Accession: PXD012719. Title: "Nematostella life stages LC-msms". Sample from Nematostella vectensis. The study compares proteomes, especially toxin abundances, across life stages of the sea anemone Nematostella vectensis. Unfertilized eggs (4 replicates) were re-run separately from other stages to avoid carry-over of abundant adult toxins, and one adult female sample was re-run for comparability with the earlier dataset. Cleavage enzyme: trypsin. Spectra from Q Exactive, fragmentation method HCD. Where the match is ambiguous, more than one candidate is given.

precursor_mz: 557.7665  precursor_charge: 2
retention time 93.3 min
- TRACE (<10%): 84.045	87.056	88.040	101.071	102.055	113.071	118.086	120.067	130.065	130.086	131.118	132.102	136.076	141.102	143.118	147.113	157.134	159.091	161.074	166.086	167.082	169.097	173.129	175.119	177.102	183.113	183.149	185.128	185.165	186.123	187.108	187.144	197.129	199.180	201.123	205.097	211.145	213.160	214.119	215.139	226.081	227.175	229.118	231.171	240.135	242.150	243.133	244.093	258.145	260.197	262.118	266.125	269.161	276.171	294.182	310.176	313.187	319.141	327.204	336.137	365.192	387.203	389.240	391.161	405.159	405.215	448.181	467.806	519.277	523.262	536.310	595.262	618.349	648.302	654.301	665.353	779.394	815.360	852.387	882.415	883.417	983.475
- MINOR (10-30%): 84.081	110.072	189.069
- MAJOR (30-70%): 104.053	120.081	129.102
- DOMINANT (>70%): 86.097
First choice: MGFNEFKEL
Probability: 90%
Modifications: none; Formula: C51H75N11O15S; Error: +1.8 ppm; Share of listed intensity explained: 63%; Bonds covered: 7 of 8; Protein's organism: Nematostella vectensis; Neutral mass: 1113.518 Da; Termini: one end was not made by the enzyme; Order taken from the database: K7-E8
Ions assigned: 84.045 immonium E-18 | 84.081 immonium K-17 | 86.097 immonium L/I | 87.056 immonium N | 102.055 immonium E | 104.053 immonium M | 120.081 immonium F | 132.102 y1 | 161.074 a2 | 177.102 GF-28 internal | 189.069 b2 | 205.097 GF internal | 226.081 NE-18 internal | 240.135 KE-18 internal | 243.133 y2-18 | 244.093 NE internal | 258.145 KE internal | 262.118 FN internal | 276.171 FK internal | 319.141 GFN internal | 336.137 b3 | 387.203 EFK-18 internal | 389.240 y3 | 391.161 FNE internal | 405.215 EFK internal | 448.181 GFNE internal | 519.277 y4-17 | 536.310 y4 | 665.353 y5 | 779.394 y6 | 983.475 y8